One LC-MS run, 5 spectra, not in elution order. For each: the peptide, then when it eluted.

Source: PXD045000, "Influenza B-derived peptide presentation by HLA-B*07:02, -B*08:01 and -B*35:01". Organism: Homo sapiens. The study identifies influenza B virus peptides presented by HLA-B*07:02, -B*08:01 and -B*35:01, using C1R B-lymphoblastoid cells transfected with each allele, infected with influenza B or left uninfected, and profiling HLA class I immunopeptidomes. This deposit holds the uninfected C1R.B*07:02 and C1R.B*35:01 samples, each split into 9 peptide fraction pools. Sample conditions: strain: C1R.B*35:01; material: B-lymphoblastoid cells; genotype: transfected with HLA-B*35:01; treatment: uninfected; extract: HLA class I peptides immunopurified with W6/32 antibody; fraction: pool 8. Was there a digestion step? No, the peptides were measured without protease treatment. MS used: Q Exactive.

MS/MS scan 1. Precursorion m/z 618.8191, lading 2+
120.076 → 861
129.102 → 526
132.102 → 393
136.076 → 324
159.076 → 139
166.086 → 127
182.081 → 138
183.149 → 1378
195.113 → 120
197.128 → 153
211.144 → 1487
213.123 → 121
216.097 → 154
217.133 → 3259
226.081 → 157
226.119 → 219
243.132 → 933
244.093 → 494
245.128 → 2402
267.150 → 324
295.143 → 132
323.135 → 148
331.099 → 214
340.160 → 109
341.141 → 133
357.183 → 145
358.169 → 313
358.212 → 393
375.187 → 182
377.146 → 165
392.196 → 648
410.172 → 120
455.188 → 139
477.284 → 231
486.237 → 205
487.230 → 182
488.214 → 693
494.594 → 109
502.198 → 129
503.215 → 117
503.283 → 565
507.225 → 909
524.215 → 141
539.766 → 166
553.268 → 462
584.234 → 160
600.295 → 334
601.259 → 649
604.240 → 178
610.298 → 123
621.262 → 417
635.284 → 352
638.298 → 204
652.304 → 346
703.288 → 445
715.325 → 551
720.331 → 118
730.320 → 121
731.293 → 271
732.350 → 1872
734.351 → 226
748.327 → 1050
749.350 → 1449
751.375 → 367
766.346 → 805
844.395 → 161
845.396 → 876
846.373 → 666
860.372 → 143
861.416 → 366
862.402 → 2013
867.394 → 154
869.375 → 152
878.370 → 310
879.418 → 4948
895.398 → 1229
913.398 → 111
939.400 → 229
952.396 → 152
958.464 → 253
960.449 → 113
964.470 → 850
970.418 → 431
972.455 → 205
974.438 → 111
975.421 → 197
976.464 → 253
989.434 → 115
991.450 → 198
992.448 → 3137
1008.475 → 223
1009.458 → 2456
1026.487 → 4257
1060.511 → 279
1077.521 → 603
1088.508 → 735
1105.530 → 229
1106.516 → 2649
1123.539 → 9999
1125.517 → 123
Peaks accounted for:
1123.539	y9+
879.418	y7+
1026.487	y8+
217.133	internal-PF-CO
1106.516	y9-NH3+
1009.458	y8-NH3+
245.128	internal-PF
732.350	y6+
211.144	b2+
183.149	a2+
243.132	y2-H2O+
507.225	internal-PFFD
1088.508	b9-NH3+
392.196	internal-PFF
503.283	y4+
715.325	y6-NH3+
244.093	internal-NE
553.268	b9++
621.262	internal-PFFDN
132.102	y1+
358.212	b3+
861.416	y7-H2O+
600.295	y5-NH3+
267.150	internal-FF-CO
358.169	y6-NH3++
1105.530	b9+
734.351	b6+
1008.475	y8-H2O+
375.187	y3+
377.146	internal-FDN
226.081	internal-NE-H2O
216.097	internal-NE-CO
524.215	internal-FFDN
295.143	internal-FF
610.298	precursor-NH3++
410.172	internal-FFD
Call: IPFFDNKNEL
Conf.: 0.99
Recorded at 59.2 min

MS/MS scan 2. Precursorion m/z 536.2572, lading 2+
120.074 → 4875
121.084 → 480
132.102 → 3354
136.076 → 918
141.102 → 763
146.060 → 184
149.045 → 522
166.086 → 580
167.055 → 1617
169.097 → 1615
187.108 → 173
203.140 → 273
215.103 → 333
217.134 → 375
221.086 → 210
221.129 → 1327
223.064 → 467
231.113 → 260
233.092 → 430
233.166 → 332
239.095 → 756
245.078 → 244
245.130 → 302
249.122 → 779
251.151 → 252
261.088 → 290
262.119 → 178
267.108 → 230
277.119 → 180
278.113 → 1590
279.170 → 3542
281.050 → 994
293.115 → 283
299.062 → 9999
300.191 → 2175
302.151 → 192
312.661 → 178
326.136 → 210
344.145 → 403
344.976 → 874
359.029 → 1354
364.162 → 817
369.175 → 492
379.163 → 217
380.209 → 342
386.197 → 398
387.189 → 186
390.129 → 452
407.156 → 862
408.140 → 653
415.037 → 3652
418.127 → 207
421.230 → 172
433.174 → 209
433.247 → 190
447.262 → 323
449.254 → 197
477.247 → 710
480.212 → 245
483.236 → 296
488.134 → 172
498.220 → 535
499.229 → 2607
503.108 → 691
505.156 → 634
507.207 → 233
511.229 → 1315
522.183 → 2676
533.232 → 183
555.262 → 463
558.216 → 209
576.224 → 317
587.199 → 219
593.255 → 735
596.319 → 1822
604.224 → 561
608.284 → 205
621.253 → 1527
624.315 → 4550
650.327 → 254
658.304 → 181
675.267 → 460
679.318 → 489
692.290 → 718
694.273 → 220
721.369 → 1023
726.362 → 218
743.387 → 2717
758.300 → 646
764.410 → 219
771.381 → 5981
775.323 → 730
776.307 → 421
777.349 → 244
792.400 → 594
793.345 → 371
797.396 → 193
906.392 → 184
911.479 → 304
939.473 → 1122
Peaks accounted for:
279.170	y2+
132.102	y1+
522.183	b4+
278.113	b2+
621.253	b5+
136.076	imm(Y)
407.156	b3+
593.255	a5+
775.323	b7-H2O+
692.290	b6+
408.140	internal-YED
505.156	b4-NH3+
604.224	b5-NH3+
675.267	b6-NH3+
390.129	b3-NH3+
776.307	b7-NH3+
344.145	internal-EDV
261.088	b2-NH3+
507.207	internal-YEDV
379.163	a3+
326.136	internal-EDV-H2O
433.247	y4-H2O+
387.189	internal-DVAT
Call: NYEDVATFL
Conf.: 0.99
Further peaks fit a co-eluting peptide: FPEHIFPAL, charge 2, m/z 535.79; its peaks: y2+ 203.140, b2+ 245.130, y3+ 300.191, y4+ 447.262, b4+ 511.229, b5+ 624.315, b6+ 771.381, b8+ 939.473
Recorded at 72.1 min

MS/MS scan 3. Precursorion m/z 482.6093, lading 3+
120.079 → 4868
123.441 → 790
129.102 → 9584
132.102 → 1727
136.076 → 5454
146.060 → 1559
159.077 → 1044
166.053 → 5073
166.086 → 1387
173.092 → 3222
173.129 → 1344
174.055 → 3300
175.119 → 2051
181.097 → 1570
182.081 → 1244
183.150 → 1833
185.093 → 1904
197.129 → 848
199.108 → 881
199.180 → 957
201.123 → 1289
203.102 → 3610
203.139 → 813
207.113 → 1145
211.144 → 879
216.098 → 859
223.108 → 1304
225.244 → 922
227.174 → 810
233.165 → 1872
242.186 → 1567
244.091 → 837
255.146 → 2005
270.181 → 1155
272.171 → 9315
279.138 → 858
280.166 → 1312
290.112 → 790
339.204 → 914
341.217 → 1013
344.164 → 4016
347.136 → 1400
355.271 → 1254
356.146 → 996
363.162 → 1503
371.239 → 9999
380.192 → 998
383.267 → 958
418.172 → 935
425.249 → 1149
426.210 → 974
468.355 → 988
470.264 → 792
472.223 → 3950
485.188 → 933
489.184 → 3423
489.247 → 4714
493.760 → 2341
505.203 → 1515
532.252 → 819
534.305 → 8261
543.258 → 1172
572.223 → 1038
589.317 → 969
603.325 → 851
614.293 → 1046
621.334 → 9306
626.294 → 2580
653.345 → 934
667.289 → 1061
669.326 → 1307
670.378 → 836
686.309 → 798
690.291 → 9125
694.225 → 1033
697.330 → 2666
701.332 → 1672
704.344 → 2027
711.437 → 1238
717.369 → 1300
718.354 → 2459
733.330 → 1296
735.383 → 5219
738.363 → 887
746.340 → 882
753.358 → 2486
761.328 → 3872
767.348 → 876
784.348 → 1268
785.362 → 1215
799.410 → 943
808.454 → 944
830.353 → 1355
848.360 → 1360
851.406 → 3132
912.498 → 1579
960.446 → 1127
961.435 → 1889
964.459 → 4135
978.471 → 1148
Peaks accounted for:
371.239	y3+
272.171	y2+
621.334	y5+
534.305	y4+
136.076	imm(Y)
735.383	y6+
718.354	y6-NH3+
175.119	y1+
255.146	y2-NH3+
961.435	y8-NH3+
242.186	b2+
717.369	y6-H2O+
355.271	b3+
711.437	b6+
978.471	y8+
960.446	y8-H2O+
341.217	internal-LLN
468.355	b4+
808.454	b7-NH3+
603.325	y5-H2O+
470.264	internal-LLNE
Call: IKLLNENSYVPR
Conf.: 0.99
Recorded at 41.8 min

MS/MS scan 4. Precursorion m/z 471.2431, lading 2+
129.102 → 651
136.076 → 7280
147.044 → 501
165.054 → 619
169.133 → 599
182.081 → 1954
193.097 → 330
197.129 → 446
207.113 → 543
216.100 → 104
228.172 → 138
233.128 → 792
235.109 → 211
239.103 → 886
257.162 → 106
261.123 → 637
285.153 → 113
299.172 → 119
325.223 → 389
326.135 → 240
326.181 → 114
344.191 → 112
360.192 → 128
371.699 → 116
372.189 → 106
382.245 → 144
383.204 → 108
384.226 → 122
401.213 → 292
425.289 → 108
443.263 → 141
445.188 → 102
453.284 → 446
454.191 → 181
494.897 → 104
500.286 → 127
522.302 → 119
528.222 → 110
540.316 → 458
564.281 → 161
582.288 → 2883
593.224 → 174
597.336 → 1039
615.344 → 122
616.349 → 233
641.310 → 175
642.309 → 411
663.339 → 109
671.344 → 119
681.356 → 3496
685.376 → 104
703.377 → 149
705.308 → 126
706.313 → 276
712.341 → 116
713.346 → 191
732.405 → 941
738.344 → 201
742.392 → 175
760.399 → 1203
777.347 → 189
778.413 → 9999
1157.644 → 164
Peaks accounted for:
778.413	y8+
136.076	imm(Y)
681.356	y7+
582.288	y6+
182.081	y1+
760.399	b8+
732.405	a8+
239.103	y2+
233.128	a2+
261.123	b2+
169.133	internal-PV-CO
540.316	internal-PVKGAS
197.129	internal-PV
453.284	internal-PVKGA
325.223	internal-PVK
326.135	y3+
616.349	b6+
454.191	y5+
742.392	b8-H2O+
564.281	y6-H2O+
703.377	b7+
382.245	internal-PVKG
228.172	internal-VK
360.192	b3+
371.699	b8-H2O++
344.191	internal-KGAS
372.189	b8-NH3++
257.162	internal-KGA
216.100	internal-GAS
Call: YPVKGASGY
Conf.: 0.99
Recorded at 26.3 min

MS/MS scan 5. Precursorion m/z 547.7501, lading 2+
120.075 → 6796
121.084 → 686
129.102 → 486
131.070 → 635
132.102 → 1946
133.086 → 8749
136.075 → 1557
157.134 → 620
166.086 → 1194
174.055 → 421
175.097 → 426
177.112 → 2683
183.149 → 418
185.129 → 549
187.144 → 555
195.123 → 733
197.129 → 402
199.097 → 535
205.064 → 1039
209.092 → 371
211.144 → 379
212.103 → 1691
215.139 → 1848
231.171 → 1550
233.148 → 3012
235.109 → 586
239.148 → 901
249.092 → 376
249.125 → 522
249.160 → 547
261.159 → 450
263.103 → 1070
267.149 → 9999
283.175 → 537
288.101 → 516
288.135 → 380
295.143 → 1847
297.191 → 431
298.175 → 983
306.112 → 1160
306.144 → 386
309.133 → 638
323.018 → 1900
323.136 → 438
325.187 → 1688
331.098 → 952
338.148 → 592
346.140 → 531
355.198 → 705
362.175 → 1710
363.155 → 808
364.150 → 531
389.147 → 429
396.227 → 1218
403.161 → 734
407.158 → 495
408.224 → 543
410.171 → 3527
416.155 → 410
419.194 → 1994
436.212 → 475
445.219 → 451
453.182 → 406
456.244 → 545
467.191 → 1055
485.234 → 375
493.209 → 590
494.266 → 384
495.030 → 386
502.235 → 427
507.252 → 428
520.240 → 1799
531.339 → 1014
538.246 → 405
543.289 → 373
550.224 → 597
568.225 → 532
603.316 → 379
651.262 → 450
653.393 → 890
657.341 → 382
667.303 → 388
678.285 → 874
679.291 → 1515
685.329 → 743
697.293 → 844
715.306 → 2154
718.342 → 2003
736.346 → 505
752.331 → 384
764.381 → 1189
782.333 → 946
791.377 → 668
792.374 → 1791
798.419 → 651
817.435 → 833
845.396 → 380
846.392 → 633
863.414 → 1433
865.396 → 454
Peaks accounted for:
267.149	a2+
410.171	b3+
233.148	y2+
715.306	b6+
419.194	y4-H2O+
132.102	y1+
215.139	y2-H2O+
295.143	b2+
520.240	y5-H2O+
362.175	y3-H2O+
306.112	internal-TGM[+15.9949]
782.333	y7-H2O+
697.293	b6-H2O+
685.329	y6+
346.140	internal-DFT-H2O
364.150	internal-DFT
288.101	internal-TGM[+15.9949]-H2O
736.346	y7-CH4SO+
407.158	internal-TGM[+15.9949]T
453.182	internal-FTGM[+15.9949]
538.246	y5+
667.303	y6-H2O+
306.144	internal-FTG
288.135	internal-FTG-H2O
Call: FFDFTGM[+15.9949]TL
Conf.: 0.99
Recorded at 75.4 min